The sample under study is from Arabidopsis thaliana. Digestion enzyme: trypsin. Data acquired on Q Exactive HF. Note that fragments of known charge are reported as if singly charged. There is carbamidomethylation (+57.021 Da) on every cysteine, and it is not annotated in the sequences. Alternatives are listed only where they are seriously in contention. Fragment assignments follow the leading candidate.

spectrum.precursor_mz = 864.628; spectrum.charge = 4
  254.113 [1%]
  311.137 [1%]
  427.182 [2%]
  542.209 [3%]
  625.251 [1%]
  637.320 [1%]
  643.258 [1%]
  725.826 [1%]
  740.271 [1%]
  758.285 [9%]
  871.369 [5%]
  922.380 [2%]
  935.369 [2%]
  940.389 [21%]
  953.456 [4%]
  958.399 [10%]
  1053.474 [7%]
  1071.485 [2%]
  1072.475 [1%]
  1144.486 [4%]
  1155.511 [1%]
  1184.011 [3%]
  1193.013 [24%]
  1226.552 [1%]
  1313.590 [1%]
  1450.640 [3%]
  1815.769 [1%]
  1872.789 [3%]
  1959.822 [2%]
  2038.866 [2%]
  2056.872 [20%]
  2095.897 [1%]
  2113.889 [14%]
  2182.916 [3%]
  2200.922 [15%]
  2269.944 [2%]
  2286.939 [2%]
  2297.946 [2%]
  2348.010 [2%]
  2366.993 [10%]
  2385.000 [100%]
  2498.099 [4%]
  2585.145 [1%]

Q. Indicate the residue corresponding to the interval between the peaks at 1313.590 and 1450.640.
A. The difference is 137.050, which corresponds to histidine (H), residue mass 137.059.

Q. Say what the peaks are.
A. 637.320 (y5), 953.456 (y8), 1155.511 (y10), 1226.552 (y11), 1313.590 (y12), 1450.640 (y13), 725.826 (y13²⁺), 1815.769 (y16), 1872.789 (y17), 1959.822 (y18), 2056.872 (y19), 2113.889 (y20), 2200.922 (y21), 1144.486 (y22²⁺), 2385.000 (y23), 1193.013 (y23²⁺), 2498.099 (y24), 2585.145 (y25), 427.182 (b4), 542.209 (b5), 643.258 (b6), 758.285 (b7), 871.369 (b8), 958.399 (b9), 1071.485 (b10), 2038.866 (y19-H2O), 2095.897 (y20-H2O), 2182.916 (y21-H2O), 2269.944 (y22-H2O), 2366.993 (y23-H2O), 1184.011 (y23-H2O²⁺), 625.251 (b6-H2O), 740.271 (b7-H2O), 940.389 (b9-H2O), 1053.474 (b10-H2O)

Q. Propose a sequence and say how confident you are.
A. {"PVDDDTDLSIPSSGPSGSYDHSASDTNTTSHHR": 0.99}

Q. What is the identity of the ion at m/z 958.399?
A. m/z 958.399, ion b9, the first 9 residues (PVDDDTDLS), charge 1+.